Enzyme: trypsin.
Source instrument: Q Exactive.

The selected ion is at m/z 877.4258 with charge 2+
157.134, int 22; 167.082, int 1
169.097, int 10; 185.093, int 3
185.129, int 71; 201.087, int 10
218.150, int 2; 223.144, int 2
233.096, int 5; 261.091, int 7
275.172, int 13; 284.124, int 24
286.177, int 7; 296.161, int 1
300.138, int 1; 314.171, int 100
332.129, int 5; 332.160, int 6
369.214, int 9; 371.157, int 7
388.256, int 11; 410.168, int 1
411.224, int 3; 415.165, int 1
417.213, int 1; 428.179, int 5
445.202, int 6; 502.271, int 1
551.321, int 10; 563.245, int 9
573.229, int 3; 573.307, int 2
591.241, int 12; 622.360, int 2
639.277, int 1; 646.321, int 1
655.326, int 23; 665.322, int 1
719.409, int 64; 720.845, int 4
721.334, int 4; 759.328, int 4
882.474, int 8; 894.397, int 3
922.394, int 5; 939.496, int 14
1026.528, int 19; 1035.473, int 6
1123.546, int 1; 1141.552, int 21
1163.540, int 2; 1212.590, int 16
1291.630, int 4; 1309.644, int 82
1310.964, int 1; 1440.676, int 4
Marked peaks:
y(2) +AK 218.150
y(3) +G 275.172
y(4) +L 388.256
y(5) +Y 551.321
y(6) +A 622.360
y(7) +P 719.409
y(8) +Y 882.474
y(9) +G 939.496
y(13) 1309.644
y(13)^2 655.326
y(14) +M 1440.676
y(14)^2 720.845
b(2) +LA 185.129
b(3) +E 314.171
y(13)-H2O 1291.630
y(13)-H2O^2 646.321
b(3)-H2O 296.161
a(2) 157.134
a(3) 286.177
PA internal 169.097
P(ox)A internal 185.093
AE internal 201.087
EM-CO internal 233.096
EM internal 261.091
AEM internal 332.129
YPA internal 332.160
P(ox)ADA internal 371.157
P(ox)ADAG internal 428.179
PAYLGA internal 573.307
P(ox)ADAGY internal 591.241
Match: LAEMP(ox)ADAGYPAYLGAK (possible, 60%); or LAEMPADAGYP(ox)AYLGAK (possible, 40%)
Precursor neutral mass: 1752.837 Da